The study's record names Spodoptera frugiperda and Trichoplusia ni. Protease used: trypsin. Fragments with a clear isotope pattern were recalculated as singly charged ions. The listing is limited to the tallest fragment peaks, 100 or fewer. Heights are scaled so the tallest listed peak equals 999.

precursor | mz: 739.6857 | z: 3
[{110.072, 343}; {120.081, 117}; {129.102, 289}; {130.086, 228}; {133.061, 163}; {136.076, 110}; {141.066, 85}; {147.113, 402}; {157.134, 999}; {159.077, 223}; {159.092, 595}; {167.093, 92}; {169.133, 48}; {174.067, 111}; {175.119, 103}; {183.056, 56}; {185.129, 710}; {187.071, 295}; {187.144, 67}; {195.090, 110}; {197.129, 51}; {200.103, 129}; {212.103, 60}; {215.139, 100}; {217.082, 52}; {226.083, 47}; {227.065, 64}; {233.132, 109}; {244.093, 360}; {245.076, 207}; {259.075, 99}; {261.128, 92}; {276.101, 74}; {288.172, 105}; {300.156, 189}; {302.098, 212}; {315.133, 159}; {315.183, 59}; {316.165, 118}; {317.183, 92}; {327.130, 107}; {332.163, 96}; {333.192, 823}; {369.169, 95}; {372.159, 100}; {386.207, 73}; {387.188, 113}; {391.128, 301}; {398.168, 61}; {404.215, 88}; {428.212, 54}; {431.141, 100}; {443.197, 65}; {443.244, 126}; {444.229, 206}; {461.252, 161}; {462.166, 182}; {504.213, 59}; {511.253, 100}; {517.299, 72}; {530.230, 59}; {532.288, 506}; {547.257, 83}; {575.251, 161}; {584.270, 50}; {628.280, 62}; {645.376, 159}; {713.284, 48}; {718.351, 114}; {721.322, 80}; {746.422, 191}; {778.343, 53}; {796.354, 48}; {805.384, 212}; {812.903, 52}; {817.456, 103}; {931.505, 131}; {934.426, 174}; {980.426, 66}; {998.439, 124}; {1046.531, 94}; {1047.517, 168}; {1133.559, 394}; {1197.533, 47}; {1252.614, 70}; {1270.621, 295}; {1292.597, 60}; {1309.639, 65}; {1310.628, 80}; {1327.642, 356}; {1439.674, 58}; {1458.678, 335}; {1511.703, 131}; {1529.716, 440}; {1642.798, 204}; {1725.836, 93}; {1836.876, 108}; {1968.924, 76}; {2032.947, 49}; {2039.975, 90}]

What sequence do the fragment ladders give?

Precursor m/z 739.6857 at 3+ works out to 2216.035 Da neutral mass.

y series, C-terminal end first, starting from the mass of water plus a proton (19.018):
y1 147.113: +128.095 = K
y2 333.192: +186.079 = W
y3 461.252: +128.060 = Q
y4 532.288: +71.036 = A
y5 645.376: +113.088 = L/I
y6 746.422: +101.046 = T
y7 817.456: +71.034 = A
y8 931.505: +114.049 = N
y9 1046.531: +115.026 = D
y10 1133.559: +87.028 = S
y11 1270.621: +137.062 = H
y12 1327.642: +57.021 = G
y13 1458.678: +131.036 = M
y14 1529.716: +71.038 = A
y15 1642.798: +113.082 = L/I
From the last y ion to the whole peptide (MH+): 574.24 = a gap, not read here

b ions, from the N-terminus, starting at a proton (1.007):
b2 185.129: +184.122 = a gap, perhaps A + L/I
b3 300.156: +115.027 = D
b4 428.212: +128.056 = Q
b5 575.251: +147.039 = M(+15.99)

These singly charged ions give only part of the sequence: {184.122}DQM[+15.9949]LAMGHSDNATLAQWK. Any L could be I.

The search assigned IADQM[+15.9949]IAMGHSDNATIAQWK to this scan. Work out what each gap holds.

Gap 184.122 -> IA (184.121)
The whole peptide comes to 2216.035 Da, against 2216.035 measured.

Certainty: very strong
Explained peaks: 147.113 [y1], 333.192 [y2], 461.252 [y3], 532.288 [y4], 645.376 [y5], 746.422 [y6], 817.456 [y7], 931.505 [y8], 1046.531 [y9], 1133.559 [y10], 1270.621 [y11], 1327.642 [y12], 1458.678 [y13], 1529.716 [y14], 1642.798 [y15], 185.129 [b2], 300.156 [b3], 428.212 [b4], 575.251 [b5], 129.102 [y1-H2O], 130.086 [y1-NH3], 315.183 [y2-H2O], 316.165 [y2-NH3], 443.244 [y3-H2O], 444.229 [y3-NH3], 1252.614 [y11-H2O], 1309.639 [y12-H2O], 1511.703 [y14-H2O], 812.903 [y15-H2O²⁺], 1725.836 [y16-CH4SO], 1968.924 [y18-CH4SO], 2039.975 [y19-CH4SO], 511.253 [b5-CH4SO], 934.426 [b18-NH3²⁺], 157.134 [a2], 547.257 [a5], 718.351 [prec-CH4SO³⁺], 159.077 [int AD-CO], 187.071 [int AD], 187.144 [int TI-CO], 197.129 [int TI-H2O], 200.103 [int AQ], 215.139 [int TI], 233.132 [int M[+15.9949]I-CO], 244.093 [int DQ], 261.128 [int M[+15.9949]I], 276.101 [int QM[+15.9949]], 315.133 [int ADQ], 332.163 [int M[+15.9949]IA], 391.128 [int DQM[+15.9949]], 462.166 [int ADQM[+15.9949]], 504.213 [int DQM[+15.9949]I], 110.072 [immonium H], 159.092 [immonium W]